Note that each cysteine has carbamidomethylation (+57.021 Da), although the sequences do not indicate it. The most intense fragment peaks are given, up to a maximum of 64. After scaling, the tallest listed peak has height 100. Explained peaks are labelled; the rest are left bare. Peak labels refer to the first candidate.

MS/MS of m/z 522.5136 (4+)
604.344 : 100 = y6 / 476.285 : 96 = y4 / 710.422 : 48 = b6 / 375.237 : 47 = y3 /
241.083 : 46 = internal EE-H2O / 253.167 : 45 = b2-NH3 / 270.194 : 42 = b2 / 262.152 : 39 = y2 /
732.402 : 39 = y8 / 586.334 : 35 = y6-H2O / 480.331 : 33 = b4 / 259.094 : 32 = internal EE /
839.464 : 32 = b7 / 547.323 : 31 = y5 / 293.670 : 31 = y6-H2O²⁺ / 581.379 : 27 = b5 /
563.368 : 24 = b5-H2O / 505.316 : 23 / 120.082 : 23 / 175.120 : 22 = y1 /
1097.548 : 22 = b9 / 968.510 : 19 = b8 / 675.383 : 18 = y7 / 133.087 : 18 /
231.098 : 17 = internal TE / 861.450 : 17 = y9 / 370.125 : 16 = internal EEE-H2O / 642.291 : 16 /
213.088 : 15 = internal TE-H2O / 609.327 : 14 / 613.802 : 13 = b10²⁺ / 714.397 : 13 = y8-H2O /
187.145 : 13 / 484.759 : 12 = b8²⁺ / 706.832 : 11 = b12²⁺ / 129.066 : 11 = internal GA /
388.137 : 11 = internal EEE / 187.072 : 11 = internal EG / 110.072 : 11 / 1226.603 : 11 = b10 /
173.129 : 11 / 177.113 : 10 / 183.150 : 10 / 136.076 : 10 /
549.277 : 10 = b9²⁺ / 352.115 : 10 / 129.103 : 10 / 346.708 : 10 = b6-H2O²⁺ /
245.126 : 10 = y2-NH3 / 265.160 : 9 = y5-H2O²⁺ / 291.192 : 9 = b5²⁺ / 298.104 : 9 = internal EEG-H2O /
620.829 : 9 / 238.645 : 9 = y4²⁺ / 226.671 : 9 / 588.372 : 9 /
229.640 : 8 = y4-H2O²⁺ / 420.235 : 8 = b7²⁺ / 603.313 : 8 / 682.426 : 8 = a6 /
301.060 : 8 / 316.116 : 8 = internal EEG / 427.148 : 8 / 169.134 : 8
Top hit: LRPLTEEEEEEGAGATLSR
Certainty: high
Competing matches: none found
Calculated mass: 2086.0178 Da
Precursor mass error: +3.6 ppm
Taxon: Homo sapiens
Precursor neutral mass: 2086.025 Da

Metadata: Biological source: Homo sapiens. The method of fragmentation was HCD.